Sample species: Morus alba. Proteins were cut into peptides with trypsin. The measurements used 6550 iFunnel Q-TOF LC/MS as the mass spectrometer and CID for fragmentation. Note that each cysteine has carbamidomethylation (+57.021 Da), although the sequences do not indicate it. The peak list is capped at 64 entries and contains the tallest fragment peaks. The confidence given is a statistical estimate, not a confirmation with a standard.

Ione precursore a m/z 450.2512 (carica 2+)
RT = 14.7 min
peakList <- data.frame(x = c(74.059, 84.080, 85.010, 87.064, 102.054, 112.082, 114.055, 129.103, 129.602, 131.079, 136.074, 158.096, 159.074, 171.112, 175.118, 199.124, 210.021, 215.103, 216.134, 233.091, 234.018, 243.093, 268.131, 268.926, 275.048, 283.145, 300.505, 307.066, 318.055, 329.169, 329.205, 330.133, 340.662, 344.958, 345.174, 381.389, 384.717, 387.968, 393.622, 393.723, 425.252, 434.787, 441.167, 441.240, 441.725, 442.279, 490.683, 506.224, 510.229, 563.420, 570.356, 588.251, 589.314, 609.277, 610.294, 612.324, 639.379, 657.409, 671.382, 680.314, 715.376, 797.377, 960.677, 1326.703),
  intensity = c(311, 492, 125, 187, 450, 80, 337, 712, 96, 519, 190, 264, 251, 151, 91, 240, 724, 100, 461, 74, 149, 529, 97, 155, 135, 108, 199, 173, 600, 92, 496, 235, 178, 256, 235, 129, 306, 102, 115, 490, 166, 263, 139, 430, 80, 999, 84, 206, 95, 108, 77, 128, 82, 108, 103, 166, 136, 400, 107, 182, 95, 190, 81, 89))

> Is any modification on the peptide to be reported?
Yes, the peptide bears acetylation on the N-terminus.

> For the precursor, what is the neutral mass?
The calculation (m/z − 1.00728) × 2 returns 898.488 Da.

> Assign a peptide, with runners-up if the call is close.
[Acetyl]-AESKPGLR 0.98

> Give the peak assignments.
84.08: imm(K-NH3)
102.05: imm(E)
114.06: b1
175.12: y1
215.10: a2
243.09: b2
329.21: y6++
330.13: b3
345.17: internal ESK
384.72: y7-H2O++
393.72: y7++
425.25: y4-NH3
441.24: precursor-H2O++
442.28: y4
657.41: y6

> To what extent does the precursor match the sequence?
The m/z calculates to 450.2509, so the error is +0.7 ppm.

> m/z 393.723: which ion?
The ion y7++ gives the peak at m/z 393.723; it corresponds to the last 7 residues (ESKPGLR), charge 2+.